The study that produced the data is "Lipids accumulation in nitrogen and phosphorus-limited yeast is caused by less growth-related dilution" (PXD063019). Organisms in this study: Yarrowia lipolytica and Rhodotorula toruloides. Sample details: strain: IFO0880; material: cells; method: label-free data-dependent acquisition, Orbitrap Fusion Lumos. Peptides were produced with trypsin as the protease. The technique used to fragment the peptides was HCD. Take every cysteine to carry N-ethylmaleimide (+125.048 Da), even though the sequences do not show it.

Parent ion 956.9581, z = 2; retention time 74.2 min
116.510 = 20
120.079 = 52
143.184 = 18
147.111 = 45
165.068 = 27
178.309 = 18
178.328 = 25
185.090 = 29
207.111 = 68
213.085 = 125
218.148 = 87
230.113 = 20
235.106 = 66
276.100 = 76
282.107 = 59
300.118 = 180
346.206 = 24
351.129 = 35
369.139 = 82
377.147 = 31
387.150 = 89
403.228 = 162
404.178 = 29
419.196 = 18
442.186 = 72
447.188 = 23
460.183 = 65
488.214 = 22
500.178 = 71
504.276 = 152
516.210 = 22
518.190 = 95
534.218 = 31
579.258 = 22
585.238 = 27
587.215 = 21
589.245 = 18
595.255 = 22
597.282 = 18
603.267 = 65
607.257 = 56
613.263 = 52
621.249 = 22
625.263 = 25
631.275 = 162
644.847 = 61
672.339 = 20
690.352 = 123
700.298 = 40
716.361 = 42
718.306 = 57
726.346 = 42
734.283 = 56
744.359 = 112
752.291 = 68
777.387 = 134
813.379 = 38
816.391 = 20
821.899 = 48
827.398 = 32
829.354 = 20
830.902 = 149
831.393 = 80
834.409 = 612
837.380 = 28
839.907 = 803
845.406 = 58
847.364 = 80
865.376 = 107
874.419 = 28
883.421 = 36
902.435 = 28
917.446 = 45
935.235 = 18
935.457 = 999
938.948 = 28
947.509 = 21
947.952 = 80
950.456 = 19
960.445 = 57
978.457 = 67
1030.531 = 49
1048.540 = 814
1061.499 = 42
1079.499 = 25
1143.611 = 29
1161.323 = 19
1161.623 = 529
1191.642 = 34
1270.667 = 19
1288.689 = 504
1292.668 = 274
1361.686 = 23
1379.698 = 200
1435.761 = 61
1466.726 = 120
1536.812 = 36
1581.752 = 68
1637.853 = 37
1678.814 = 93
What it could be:
- FSPDSSMLLTGSWTGQAK (prob. 0.99)
Formula: C84H129N21O28S
Error: -1.1 ppm
Explained intensity: 76%
Neutral mass: 1911.902 Da
Peak annotations: imm F 120.079 | y1 147.111 | internal-SP 185.090 | a2 207.111 | internal-PD 213.085 | y2 218.148 | b2 235.106 | internal-SPD-H2O 282.107 | internal-SPD 300.118 | y3 346.206 | internal-SPDS 387.150 | y4 403.228 | internal-SSML 419.196 | b4 447.188 | y5 504.276 | b5-H2O 516.210 | internal-PDSSM 518.190 | b5 534.218 | b6 621.249 | internal-PDSSML 631.275 | y6-H2O 672.339 | y6 690.352 | b7-H2O 734.283 | b7 752.291 | y7 777.387 | y8-H2O 816.391 | y16-H2O++ 830.902 | y16-NH3++ 831.393 | y8 834.409 | a8 837.380 | y16++ 839.907 | b8-H2O 847.364 | b8 865.376 | y17-H2O++ 874.419 | y17++ 883.421 | y9-H2O 917.446 | y9 935.457 | precursor-H2O++ 947.952 | a9 950.456 | b9-H2O 960.445 | b9 978.457 | y10-H2O 1030.531 | y10 1048.540 | b10-H2O 1061.499 | b10 1079.499 | y11-H2O 1143.611 | y11 1161.623 | y12 1292.668 | y13-H2O 1361.686 | y13 1379.698 | y14 1466.726 | y15 1581.752 | y16 1678.814
Apparently also in the isolation window: M(+15.99)QTTFPPFATSAVSGLNK, charge 2, m/z 956.98; its peaks: b2 276.100 | b3 377.147 | b5 625.263 | y10 947.509 | y13 1288.689 | y14 1435.761 | y16 1637.853